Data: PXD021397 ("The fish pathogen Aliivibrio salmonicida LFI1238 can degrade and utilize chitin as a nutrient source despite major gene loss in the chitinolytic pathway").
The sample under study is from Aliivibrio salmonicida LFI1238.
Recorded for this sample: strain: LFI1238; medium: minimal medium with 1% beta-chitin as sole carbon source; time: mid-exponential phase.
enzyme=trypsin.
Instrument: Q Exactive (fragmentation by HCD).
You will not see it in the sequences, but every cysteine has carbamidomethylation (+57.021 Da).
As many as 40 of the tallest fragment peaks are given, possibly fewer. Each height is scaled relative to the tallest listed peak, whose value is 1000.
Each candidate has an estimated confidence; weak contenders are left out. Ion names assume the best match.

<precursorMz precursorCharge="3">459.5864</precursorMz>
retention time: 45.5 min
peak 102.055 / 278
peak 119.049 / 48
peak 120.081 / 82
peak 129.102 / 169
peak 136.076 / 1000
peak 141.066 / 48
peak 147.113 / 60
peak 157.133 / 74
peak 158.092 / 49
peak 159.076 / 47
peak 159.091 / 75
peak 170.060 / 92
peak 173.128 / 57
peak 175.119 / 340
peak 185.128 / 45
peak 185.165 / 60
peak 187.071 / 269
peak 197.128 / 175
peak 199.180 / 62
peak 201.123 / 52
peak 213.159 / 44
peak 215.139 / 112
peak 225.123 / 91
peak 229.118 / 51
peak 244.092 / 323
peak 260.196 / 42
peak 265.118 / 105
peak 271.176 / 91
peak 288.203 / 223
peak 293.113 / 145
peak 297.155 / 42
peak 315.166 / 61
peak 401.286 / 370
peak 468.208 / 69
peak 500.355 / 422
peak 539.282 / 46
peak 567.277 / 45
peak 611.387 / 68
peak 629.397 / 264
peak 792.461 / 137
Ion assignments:
175.119: y1
288.203: y2
401.286: y3
500.355: y4
629.397: y5
792.461: y6
158.092: y1-NH3
271.176: y2-NH3
611.387: y5-H2O
225.123: b2-H2O
468.208: b5-H2O
567.277: b6-H2O
102.055: a1
215.139: a2
159.076: int(GE-CO)
185.165: int(VI-CO)
187.071: int(GE)
201.123: int(EV-CO)
213.159: int(VI)
229.118: int(EV)
244.092: int(GEG)
265.118: int(YE-CO)
293.113: int(YE)
136.076: immonium Y
ID: ELGEGVYEVILR
Certainty: confident
Could also be: none
PTMs: none
Elemental formula: C62H101N15O20
Calculated mass: 1375.7347 Da
Precursor error: +1.9 ppm
Intensity explained: 80%
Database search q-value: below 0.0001
Protein: Protein-export protein SecB (secB, B6EN68)
Taxon: Aliivibrio salmonicida
Precursor neutral mass: 1375.737 Da
Stretches of unproven order: E1-V6